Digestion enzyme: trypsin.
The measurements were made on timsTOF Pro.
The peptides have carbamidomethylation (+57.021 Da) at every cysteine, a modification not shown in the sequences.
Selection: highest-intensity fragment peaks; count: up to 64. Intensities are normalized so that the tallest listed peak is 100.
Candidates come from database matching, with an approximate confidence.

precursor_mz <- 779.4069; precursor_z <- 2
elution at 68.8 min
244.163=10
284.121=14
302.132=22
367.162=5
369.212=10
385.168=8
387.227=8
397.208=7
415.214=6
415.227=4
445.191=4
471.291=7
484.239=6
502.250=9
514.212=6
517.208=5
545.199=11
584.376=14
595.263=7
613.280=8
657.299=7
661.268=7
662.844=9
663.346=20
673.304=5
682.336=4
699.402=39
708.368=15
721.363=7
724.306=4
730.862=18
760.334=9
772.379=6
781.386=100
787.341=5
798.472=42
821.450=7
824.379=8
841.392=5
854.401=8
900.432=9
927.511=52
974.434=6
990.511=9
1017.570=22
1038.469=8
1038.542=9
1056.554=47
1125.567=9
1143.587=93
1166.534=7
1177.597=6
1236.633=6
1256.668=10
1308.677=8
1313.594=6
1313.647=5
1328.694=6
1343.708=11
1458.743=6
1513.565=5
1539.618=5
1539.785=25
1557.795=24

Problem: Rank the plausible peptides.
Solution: VDSLSEEVDLNLPK, probability 99%

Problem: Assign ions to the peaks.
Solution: 244.163: y2 +PK, 471.291: y4 +NL, 584.376: y5 +L, 699.402: y6 +D, 798.472: y7 +V, 927.511: y8 +E, 1056.554: y9 +E, 1143.587: y10 +S, 1256.668: y11 +L, 1343.708: y12 +S, 1458.743: y13 +D, 302.132: b3 +VDS, 415.214: b4 +L, 502.250: b5 +S, 760.334: b7 +EE, 974.434: b9 +VD, 1038.542: y9-H2O, 1125.567: y10-H2O, 663.346: y12-H2O++, 721.363: y13-NH3++, 284.121: b3-H2O, 397.208: b4-H2O, 484.239: b5-H2O, 613.280: b6-H2O, 841.392: b8-H2O, 1557.795: precursor, 445.191: internal SEEV